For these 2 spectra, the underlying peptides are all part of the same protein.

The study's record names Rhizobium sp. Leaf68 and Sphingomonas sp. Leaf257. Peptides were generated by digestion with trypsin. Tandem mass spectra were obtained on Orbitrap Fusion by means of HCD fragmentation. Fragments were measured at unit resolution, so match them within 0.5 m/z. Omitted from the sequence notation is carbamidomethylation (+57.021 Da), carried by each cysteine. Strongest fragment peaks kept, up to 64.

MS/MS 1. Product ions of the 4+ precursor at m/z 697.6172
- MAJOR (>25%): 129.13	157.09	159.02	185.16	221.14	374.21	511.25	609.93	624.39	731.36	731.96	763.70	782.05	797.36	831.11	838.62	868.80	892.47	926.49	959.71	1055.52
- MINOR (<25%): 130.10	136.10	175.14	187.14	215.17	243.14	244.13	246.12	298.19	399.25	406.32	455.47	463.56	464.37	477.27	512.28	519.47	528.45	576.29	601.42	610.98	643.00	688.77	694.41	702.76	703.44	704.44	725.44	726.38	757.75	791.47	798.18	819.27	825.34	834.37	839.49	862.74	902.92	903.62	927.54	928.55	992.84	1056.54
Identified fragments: 175.14 y1 +R, 246.12 y2 +A, 374.21 y3 +Q, 511.25 y4 +H, 624.39 y5 +L, 725.44 y6 +T, 839.49 y7 +N, 926.49 y8 +S, 1055.52 y9 +E, 528.45 y9²⁺, 609.93 y10²⁺ +Y, 731.36 y12²⁺ +GW, 782.05 y13²⁺ +T, 838.62 y14²⁺ +L, 902.92 y15²⁺ +E, 959.71 y16²⁺ +L, 763.70 y20³⁺, 797.36 y21³⁺ +T, 831.11 y22³⁺ +T, 868.80 y23³⁺ +L, 892.47 y24³⁺ +A, 185.16 b2 +LA, 298.19 b3 +L, 399.25 b4 +T, 157.09 y1-H2O or a2, 136.10 immonium Y, 159.02 immonium W, 512.28 y4 13C, 726.38 y6 13C, 927.54 y8 13C, 1056.54 y9 13C
Proposed sequence: LALTTGANKLELTGWYESNTLHQAR (prob. 0.99)

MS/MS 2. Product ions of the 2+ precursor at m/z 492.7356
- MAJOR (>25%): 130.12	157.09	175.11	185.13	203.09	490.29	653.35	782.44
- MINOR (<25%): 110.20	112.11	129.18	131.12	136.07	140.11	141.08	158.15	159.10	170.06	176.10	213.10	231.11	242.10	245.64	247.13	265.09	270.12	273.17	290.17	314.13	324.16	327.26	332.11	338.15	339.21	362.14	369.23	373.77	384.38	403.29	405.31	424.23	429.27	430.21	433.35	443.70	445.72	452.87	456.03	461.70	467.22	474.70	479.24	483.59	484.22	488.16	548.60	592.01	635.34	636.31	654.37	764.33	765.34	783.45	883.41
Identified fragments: 290.17 y2 +DR, 403.29 y3 +L, 490.29 y4 +S, 245.64 y4²⁺, 653.35 y5 +Y, 327.26 y5²⁺, 782.44 y6 +E, 883.41 y7 +T, 203.09 b2 +TT, 332.11 b3 +E, 157.09 y1-H2O, 273.17 y2-NH3, 635.34 y5-H2O, 764.33 y6-H2O, 185.13 b2-H2O, 314.13 b3-H2O, 467.22 a4, 175.11 y1 or a2, 136.07 immonium Y, 654.37 y5 13C, 783.45 y6 13C
Proposed sequence: TTEYSLDR (prob. 0.99)

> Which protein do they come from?
TonB-dependent receptor (N4G62_11875, A0ABU5LS01, Sphingomonas sanguinis).

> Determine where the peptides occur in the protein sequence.
TTEYSLDR (411-418), LALTTGANKLELTGWYESNTLHQAR (425-449).

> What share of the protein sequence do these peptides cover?
Coverage = 33/796 residues = 4%.